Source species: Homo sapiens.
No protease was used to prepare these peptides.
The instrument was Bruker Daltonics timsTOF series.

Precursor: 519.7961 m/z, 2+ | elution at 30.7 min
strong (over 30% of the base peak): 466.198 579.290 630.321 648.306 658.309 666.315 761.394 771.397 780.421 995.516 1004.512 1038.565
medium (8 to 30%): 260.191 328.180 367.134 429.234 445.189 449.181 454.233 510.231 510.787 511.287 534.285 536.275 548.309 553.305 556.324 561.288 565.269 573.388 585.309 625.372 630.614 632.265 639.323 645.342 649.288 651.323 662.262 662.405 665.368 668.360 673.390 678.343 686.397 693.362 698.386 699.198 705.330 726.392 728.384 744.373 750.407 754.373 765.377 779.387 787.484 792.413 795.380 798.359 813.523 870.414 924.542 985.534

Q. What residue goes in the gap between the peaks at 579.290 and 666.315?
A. Measured gap 87.025 versus residue mass 87.032: a match to serine (S).

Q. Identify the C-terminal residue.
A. The residue is leucine or isoleucine (L/I).

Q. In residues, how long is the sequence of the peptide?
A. Its length is 9 residues.

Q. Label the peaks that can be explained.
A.
260.19  y2+
573.39  y5+
787.48  y7+
924.54  y8+
367.13  b3+
466.20  b4+
579.29  b5+
666.32  b6+
779.39  b7+
449.18  b4-NH3+
561.29  b5-H2O+
648.31  b6-H2O+
649.29  b6-NH3+
761.39  b7-H2O+
510.79  parent-H2O++
511.29  parent-NH3++
328.18  DVI internal

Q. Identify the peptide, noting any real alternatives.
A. NHDVISLKL
Reliability: almost certain

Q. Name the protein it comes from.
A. VIP36-like protein (LMAN2L, Q9H0V9), residues 263 to 271.

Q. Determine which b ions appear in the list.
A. b3, b4, b5, b6 and b7.

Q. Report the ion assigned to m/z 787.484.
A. The identity of the m/z 787.484 peak is y7+: the last 7 residues (DVISLKL), charge 1+.